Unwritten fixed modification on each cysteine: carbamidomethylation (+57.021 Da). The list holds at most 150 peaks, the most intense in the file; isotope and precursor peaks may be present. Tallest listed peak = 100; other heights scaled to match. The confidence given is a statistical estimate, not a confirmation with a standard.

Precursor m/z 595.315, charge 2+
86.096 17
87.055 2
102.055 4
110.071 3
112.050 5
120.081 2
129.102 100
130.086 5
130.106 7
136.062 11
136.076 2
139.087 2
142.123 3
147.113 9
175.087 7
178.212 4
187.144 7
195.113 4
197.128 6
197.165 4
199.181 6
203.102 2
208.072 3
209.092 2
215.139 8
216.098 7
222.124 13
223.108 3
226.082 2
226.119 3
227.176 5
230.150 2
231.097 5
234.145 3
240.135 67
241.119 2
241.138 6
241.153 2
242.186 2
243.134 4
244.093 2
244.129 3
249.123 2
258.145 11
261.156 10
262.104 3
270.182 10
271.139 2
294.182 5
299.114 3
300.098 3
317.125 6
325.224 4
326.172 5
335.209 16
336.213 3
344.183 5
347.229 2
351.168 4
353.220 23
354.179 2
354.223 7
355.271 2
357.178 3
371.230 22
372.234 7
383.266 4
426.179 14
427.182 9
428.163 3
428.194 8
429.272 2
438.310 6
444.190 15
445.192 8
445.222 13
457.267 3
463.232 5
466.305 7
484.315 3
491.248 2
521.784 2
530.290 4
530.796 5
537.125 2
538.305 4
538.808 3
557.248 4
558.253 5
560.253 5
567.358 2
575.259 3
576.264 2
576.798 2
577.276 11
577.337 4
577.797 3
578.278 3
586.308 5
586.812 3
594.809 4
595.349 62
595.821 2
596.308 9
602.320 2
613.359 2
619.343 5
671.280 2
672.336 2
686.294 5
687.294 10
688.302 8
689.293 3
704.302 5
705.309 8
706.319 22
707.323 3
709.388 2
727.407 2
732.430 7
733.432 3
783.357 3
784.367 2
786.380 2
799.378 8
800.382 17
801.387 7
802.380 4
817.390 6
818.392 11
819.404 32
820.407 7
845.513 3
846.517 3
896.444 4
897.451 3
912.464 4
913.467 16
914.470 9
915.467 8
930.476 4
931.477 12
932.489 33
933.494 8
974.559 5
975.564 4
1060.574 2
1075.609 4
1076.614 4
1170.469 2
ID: EKLLENW(+15.99)NK, probability 0.99
Mods: oxidation on W7
Chemical formula: C53H84N14O17
Calculated mass: 1188.6139 Da
Bonds covered: 8 of 8
Peak annotations: 129.102 = y1-18, 240.135 = b2-18, 932.489 = y7, 819.404 = y6, 353.220 = b3-18, 706.319 = y5, 371.230 = b3, 86.096 = immonium L/I, 445.222 = y3-18, 258.145 = b2, 577.276 = y4, 261.156 = y2, 147.113 = y1, 933.494 = y7 iso1, 130.106 = y1-18 iso1, 354.223 = b3-18 iso1, 372.234 = b3 iso1, 820.407 = y6 iso1, 466.305 = b4-18, 241.138 = b2-18 iso1, 463.232 = y3, 560.253 = y4-17, 130.086 = y1-17, 586.308 = p-18^2, 530.796 = y8^2, 102.055 = a1, 802.380 = y6-17, 484.315 = b4, 244.129 = y2-17, 689.293 = y5-17, 234.145 = b4-17^2, 586.812 = p-18^2 iso1, 578.278 = y4 iso1, 707.323 = y5 iso1, 357.178 = internal-LEN, 727.407 = b6, 709.388 = b6-18, 230.150 = a2, 355.271 = internal-KLL, 613.359 = b5, 1060.574 = y8, 87.055 = immonium N, 241.119 = b2-17

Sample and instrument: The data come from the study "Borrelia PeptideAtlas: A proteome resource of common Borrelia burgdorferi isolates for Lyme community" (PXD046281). Biological source: Borreliella burgdorferi. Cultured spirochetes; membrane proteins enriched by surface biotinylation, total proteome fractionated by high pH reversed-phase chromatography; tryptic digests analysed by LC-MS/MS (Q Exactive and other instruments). The sample: run type: fraction series; strain: B31-5A4; extract: total proteome, high pH reversed-phase fractionation; fraction: fraction 2.